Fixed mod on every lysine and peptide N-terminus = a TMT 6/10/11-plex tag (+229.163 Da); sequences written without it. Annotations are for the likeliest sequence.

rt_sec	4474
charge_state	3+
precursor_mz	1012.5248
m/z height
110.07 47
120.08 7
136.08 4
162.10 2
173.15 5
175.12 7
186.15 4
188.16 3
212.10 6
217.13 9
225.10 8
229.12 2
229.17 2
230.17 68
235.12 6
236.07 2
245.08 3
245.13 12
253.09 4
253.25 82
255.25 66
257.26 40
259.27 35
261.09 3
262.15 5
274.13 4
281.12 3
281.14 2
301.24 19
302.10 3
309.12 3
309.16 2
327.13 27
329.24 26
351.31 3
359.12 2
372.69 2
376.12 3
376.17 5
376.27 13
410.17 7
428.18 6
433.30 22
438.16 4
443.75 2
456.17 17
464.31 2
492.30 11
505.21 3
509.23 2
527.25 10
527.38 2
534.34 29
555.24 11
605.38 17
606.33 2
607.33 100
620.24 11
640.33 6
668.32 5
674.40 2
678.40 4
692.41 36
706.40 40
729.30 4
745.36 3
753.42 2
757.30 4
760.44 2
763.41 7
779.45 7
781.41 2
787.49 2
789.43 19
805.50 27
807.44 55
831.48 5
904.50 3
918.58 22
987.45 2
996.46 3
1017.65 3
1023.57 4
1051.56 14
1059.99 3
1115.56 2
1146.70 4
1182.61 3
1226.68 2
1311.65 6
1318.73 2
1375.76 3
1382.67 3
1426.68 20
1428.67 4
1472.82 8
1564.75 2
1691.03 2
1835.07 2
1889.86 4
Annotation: y1 376.27, y2 433.30, y3 534.34, y4 605.38, y5 692.41, y6 805.50, y7 918.58, y8 1017.65, y9 1146.70, y12 1375.76, y13 1472.82, b1 329.24, b2 492.30, b3 607.33, b4 706.40, b5 807.44, b6 904.50, b7 1051.56, b8 1182.61, b9 1311.65, b10 1426.68, b15 1889.86, y5-H2O 674.40, y6-H2O 787.49, b5-H2O 789.43, a1 301.24, a2 464.31, a4 678.40, a5 779.45, a7 1023.57, int PGG 212.10, int PF-CO 217.13, int DH-CO 225.10, int EV 229.12, int HP 235.12, int ED 245.08, int PF 245.13, int DH 253.09, int ME 261.09, int GDE 302.10, int PGGD 327.13, int GGDE 359.12, int MED 376.12, int PFM 376.17, int PGGDE 456.17, int PFME 505.21, int PGGDEV 555.24, int PFMED 620.24, int PFMEDH 757.30, imm H 110.07, imm F 120.08, imm Y 136.08, intact tag 230.17
Top candidate: VYDVTPFMEDHPGGDEVLLSATGK
Est. probability: 99%
Next best: none in contention
Modified residues: only the fixed ones
Formula: C130[13C]8H213N29[15N]2O43S
Calculated mass: 3034.5363 Da
Cleavages seen: 21 of 23
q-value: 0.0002
Neutral mass: 3034.553 Da
Residues the ladder does not order: G13-D15

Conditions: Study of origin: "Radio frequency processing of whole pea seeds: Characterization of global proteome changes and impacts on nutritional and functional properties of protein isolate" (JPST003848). The material is from Lathyrus oleraceus subsp. oleraceus. Recorded for this sample: material: seed protein isolate. The digest was prepared with trypsin. MS used: Q Exactive.